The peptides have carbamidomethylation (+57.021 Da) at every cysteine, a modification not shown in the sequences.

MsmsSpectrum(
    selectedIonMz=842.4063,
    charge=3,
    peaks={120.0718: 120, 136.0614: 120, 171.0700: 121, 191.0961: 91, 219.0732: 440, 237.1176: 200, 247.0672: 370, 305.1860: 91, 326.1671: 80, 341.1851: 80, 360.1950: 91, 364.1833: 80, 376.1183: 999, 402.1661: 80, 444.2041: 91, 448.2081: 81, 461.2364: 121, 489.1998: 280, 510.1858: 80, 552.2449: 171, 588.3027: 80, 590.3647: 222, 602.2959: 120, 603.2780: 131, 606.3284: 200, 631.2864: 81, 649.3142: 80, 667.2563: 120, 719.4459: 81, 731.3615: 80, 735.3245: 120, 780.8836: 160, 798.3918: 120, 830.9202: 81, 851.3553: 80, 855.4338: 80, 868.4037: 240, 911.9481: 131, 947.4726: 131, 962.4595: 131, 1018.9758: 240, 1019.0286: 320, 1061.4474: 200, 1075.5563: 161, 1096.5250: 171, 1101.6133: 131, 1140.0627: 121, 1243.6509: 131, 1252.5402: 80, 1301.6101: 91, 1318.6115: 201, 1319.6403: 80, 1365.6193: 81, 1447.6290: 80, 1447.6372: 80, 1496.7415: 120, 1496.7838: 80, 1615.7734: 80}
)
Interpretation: DMEILTYVLEGTVEHQDSM(+15.99)GNK [good]
Elemental formula: C106H169N27O40S2; Calculated monoisotopic mass: 2524.1462 Da; Precursor error: +20.1 ppm; Backbone bonds with an ion: 9 of 21; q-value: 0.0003; Protein: Quercetin 2,3-dioxygenase (yhhW, P58116); Position in protein: 61-82; Protein's organism: Escherichia coli; Neutral mass: 2524.197 Da; Order taken from the database: D1-M2, T6-L9, T12-V13, E14-D17, S18-K22
Labelled peaks: 376.1183 is b3 | 489.1998 is b4 | 552.2449 is y5 | 602.2959 is b5 | 603.2780 is y6-CH4SO | 631.2864 is y11^2+ | 868.4037 is y8-CH4SO | 947.4726 is b8-H2O | 962.4595 is y17^2+ | 1018.9758 is y18^2+ | 1061.4474 is y9 | 1075.5563 is y19^2+ | 1140.0627 is y20^2+ | 1318.6115 is y12 | 1447.6290 is y13

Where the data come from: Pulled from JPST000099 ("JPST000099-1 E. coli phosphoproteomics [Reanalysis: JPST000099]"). The sample comes from Escherichia coli. Experimental condition: extract: phosphopeptide enrichment. The sample was digested using trypsin. What were the spectra measured on? TripleTOF 5600.